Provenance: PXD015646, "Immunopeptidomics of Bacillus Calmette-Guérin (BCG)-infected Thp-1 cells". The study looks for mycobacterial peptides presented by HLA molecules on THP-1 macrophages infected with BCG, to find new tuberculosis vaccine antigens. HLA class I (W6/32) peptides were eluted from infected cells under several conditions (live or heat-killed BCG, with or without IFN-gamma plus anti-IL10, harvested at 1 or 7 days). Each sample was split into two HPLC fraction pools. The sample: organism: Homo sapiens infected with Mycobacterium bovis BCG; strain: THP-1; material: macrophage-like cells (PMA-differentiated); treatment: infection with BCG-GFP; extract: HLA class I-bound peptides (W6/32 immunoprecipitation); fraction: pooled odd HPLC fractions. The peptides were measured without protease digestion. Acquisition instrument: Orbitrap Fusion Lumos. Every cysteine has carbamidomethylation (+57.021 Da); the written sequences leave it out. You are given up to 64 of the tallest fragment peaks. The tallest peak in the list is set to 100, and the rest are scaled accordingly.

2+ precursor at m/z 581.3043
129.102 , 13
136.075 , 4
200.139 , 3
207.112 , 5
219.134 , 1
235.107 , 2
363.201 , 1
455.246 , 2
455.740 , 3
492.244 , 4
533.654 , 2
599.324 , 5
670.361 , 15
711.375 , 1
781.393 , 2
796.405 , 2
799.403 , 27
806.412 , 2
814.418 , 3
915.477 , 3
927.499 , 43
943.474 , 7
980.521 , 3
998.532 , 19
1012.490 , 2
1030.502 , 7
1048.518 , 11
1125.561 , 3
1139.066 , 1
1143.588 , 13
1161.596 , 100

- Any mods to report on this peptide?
  No.

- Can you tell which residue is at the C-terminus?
  L/I, leucine or isoleucine.

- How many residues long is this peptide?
  Its length is 10 residues.

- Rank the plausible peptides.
  YAKEASRHSL
Probability correct: 0.99
Next best: n/a

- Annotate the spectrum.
  219.134 y_2 | 599.324 y_5 | 670.361 y_6 | 799.403 y_7 | 927.499 y_8 | 998.532 y_9 | 235.107 b_2 | 363.201 b_3 | 492.244 b_4 | 806.412 b_7 | 943.474 b_8 | 1030.502 b_9 | 781.393 y_7-H2O | 455.246 y_8-H2O++ | 455.740 y_8-NH3++ | 980.521 y_9-H2O | 1012.490 b_9-H2O | 207.112 a_2 | 915.477 a_8 | 1161.596 prec | 200.139 AK internal | 136.075 immonium Y

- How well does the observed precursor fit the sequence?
  The m/z calculates to 581.3042, so the error is +0.2 ppm.

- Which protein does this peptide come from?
  Endosome-associated-trafficking regulator 1 (ENTR1, Q96C92, Homo sapiens), residues 132 to 141.

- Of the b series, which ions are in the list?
  b2, b3, b4, b7, b8 and b9.